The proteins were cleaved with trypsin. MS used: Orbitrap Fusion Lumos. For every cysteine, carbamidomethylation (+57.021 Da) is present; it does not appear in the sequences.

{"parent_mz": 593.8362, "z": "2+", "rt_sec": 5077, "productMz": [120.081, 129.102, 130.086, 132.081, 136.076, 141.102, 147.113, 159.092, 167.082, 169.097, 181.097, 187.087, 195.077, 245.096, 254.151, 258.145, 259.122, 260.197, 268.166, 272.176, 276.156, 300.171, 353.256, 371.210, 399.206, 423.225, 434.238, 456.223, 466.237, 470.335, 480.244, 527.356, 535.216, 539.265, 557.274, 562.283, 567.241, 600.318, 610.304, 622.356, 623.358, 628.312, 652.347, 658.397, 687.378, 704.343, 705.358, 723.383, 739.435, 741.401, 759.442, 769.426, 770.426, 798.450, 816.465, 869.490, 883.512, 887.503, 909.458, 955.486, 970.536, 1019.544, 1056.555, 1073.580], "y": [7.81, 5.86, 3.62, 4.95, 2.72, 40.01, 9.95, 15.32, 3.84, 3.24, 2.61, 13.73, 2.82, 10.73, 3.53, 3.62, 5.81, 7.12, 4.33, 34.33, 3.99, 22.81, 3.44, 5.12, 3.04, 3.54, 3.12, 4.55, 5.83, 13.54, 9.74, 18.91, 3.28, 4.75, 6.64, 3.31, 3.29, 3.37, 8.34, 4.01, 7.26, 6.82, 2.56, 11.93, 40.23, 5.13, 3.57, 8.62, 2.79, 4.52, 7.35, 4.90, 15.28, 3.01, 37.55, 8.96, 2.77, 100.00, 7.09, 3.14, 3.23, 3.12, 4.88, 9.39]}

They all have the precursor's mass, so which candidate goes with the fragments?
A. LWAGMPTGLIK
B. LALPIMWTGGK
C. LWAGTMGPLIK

Result: C, LWAGTMGPLIK. Matched b and y ions: 8 for A, 2 for B and 11 for C.

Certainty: 0.99
Fragment matches: 129.102 (y1-H2O) | 130.086 (y1-NH3) | 147.113 (y1) | 159.092 (W immonium) | 260.197 (y2) | 268.166 (internal GPL) | 272.176 (a2) | 300.171 (b2) | 371.210 (b3) | 399.206 (internal MGPL) | 470.335 (y4) | 527.356 (y5) | 658.397 (y6) | 759.442 (y7) | 798.450 (y8-H2O) | 816.465 (y8) | 869.490 (y9-H2O) | 887.503 (y9) | 1056.555 (y10-NH3) | 1073.580 (y10)